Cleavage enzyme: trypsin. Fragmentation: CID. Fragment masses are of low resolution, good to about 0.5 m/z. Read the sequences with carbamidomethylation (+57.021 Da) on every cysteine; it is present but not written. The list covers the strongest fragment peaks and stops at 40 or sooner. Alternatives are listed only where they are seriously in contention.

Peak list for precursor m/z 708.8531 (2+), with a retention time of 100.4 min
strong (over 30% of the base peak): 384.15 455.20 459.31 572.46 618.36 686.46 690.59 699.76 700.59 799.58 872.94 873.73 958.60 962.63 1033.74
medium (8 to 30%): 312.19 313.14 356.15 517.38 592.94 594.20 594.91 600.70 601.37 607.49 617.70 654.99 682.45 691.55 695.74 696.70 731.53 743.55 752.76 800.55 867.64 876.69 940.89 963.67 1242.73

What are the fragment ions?
312.19: y2 +HR, 459.31: y3 +F, 572.46: y4 +I, 686.46: y5 +N, 799.58: y6 +L, 962.63: y7 +Y, 1033.74: y8 +A, 517.38: y8^2, 313.14: b4, 384.15: b5 +A, 455.20: b6 +A, 618.36: b7 +Y, 731.53: b8 +L, 958.60: b10 +NI, 1242.73: b12 +FH, 601.37: b7-17, 699.76: parent-18^2, 800.55: y6 isotope, 963.67: y7 isotope

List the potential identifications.
(pyro)-QGSGAAYLNIFHR (near certain, 99%)

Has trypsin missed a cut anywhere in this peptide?
No missed cleavages.

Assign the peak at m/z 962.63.
m/z 962.63 represents y7, namely the last 7 residues (YLNIFHR), charge 1+.